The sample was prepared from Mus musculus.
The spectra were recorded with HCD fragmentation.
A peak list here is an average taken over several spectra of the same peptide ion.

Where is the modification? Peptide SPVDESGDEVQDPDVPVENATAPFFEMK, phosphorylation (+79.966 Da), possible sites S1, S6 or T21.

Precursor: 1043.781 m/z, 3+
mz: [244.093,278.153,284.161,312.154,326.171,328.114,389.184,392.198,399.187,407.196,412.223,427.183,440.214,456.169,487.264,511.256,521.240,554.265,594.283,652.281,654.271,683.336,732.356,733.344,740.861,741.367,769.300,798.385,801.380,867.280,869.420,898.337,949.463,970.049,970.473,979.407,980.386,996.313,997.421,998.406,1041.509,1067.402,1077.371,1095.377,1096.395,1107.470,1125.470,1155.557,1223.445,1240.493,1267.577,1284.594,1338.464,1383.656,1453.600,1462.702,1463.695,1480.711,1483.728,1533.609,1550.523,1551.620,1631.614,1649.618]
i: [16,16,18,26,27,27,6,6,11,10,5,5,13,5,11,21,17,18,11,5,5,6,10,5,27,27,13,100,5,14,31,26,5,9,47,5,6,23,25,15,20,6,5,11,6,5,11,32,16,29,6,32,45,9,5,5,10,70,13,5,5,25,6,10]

The site is S6: SPVDES(ph)GDEVQDPDVPVENATAPFFEMK. On the basis of b3 at 284.161 and b4 at 399.187, the site that fits is S6, not S1. Supporting ion data: y8 at 970.473, b12 at 1338.464 and y13 at 1480.711. Fit: S6, not T21.

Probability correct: 0.95
Alternative assignments: S(ph)PVDESGDEVQDPDVPVENATAPFFEMK [0.05]
Peak identities, taking the likeliest candidate:
244.093  QD internal
278.153  y2
284.161  b3
312.154  PVD internal
326.171  PVE internal
328.114  DPD internal
389.184  y3-H2O
392.198  PFF internal
399.187  b4
407.196  y3
427.183  DPDV internal
440.214  VQDP internal
456.169  QDPD internal
511.256  PVENA internal
521.240  PFFE internal
554.265  y4
652.281  PFFEM internal
654.271  b7-H3PO4
732.356  y13-NH3(2+)
740.861  y13(2+)
741.367  y13(2+) M+1
769.300  b8-H3PO4
798.385  y6
867.280  b8
869.420  y7
898.337  b9-H3PO4
970.473  y8
996.313  b9
997.421  b10-H3PO4
1041.509  y9
1067.402  a10
1077.371  b10-H2O
1095.377  b10
1096.395  b10 M+1
1125.470  b11-H3PO4
1155.557  y10
1223.445  b11
1240.493  b12-H3PO4
1267.577  y11-NH3
1284.594  y11
1338.464  b12
1383.656  y12
1462.702  y13-H2O
1463.695  y13-NH3
1480.711  y13
1631.614  b15-H2O
1649.618  b15